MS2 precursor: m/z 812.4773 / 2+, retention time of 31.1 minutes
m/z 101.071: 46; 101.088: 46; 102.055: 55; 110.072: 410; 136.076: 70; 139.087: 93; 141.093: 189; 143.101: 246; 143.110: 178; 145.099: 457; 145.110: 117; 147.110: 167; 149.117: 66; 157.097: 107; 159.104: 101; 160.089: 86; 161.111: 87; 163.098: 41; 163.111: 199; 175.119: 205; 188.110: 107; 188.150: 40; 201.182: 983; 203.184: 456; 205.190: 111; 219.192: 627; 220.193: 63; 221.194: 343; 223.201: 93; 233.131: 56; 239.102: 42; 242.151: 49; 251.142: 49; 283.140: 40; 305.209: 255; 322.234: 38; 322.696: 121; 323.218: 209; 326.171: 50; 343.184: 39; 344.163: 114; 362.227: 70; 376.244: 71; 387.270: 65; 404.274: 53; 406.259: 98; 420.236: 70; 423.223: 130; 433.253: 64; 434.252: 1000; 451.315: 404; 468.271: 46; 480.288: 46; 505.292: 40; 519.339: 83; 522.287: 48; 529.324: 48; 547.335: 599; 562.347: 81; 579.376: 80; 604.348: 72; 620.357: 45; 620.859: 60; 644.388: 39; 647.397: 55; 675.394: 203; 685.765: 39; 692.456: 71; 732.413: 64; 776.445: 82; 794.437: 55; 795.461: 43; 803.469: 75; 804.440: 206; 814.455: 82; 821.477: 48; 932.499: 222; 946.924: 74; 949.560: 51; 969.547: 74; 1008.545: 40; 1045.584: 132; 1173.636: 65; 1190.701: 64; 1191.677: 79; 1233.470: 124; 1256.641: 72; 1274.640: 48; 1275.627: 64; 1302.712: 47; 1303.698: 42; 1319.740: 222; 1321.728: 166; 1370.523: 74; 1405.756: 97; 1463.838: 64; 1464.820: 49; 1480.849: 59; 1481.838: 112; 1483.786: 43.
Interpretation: (itraq8)-ELQEQLQK(itraq8), 99%
Formula: C57[13C]14H122N18[15N]2O22
Precursor mass error: -3.2 ppm
Share of listed intensity explained: 30%
Bond coverage: 7 of 7
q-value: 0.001
Taxon: Penaeus vannamei
Precursor neutral mass: 1622.940 Da
Residues whose order the peaks leave open: none
Fragment ions: 451.315: y1 | 579.376: y2 | 692.456: y3 | 949.560: y5 | 1190.701: y7 | 434.252: b1 | 547.335: b2 | 675.394: b3 | 804.440: b4 | 932.499: b5 | 1045.584: b6 | 1173.636: b7 | 562.347: y2-NH3 | 529.324: b2-H2O | 406.259: a1 | 519.339: a2 | 647.397: a3 | 776.445: a4 | 803.469: prec-H2O²⁺ | 101.071: Q immonium | 102.055: E immonium | 305.209: tag ion

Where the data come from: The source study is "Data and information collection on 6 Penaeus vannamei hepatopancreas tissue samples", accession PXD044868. The sample was taken from Penaeus vannamei. Sample details: material: hepatopancreas; treatment: white spot syndrome virus infection; time: 12 h post infection. The digesting enzyme was trypsin. The instrument was Q Exactive HF.